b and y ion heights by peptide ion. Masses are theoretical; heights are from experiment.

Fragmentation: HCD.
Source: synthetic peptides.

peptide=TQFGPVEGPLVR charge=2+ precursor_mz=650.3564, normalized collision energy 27
175.119 5 y_1
230.114 100 b_2
274.187 1 y_2
377.182 17 b_3
433.758 22 y_8²⁺
434.203 7 b_4
462.269 5 y_9²⁺
484.324 5 y_4
535.803 18 y_10²⁺
541.346 29 y_5
599.833 2 y_11²⁺
630.325 2 b_6
670.388 18 y_6
759.367 2 b_7
769.457 3 y_7
866.509 35 y_8
923.531 50 y_9
1070.599 67 y_10

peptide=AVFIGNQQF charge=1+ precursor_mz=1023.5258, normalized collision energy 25
166.086 8 y_1
171.113 6 b_2
294.145 41 y_2
318.181 100 b_3
422.203 38 y_3
431.265 35 b_4
488.287 20 b_5
536.246 27 y_4
593.268 47 y_5
602.330 42 b_6
706.352 77 y_6
730.388 91 b_7
853.420 77 y_7
858.447 51 b_8

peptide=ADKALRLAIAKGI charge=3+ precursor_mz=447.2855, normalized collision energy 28
132.102 40 y_1
187.071 22 b_2
189.123 42 y_2
317.218 17 y_3
328.198 9 b_6²⁺
384.740 8 b_7²⁺
388.255 15 y_4
420.259 15 b_8²⁺
421.285 16 y_8²⁺
476.801 12 b_9²⁺
477.827 42 y_9²⁺
501.340 8 y_5
513.345 100 y_10²⁺
576.367 23 b_11²⁺
577.393 76 y_11²⁺
604.877 22 b_12²⁺
634.906 24 y_12²⁺
839.510 9 b_8
952.594 17 b_9
1023.631 17 b_10

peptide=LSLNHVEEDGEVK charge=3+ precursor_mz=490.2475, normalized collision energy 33
147.113 34 y_1
201.123 28 b_2
246.181 47 y_2
283.158 2 b_5²⁺
432.245 29 y_4
521.246 41 y_9²⁺
547.272 11 y_5
578.267 39 y_10²⁺
634.810 18 y_11²⁺
676.315 16 y_6
678.326 100 y_12²⁺
805.357 50 y_7
904.426 56 y_8
1041.485 19 y_9
1155.528 4 y_10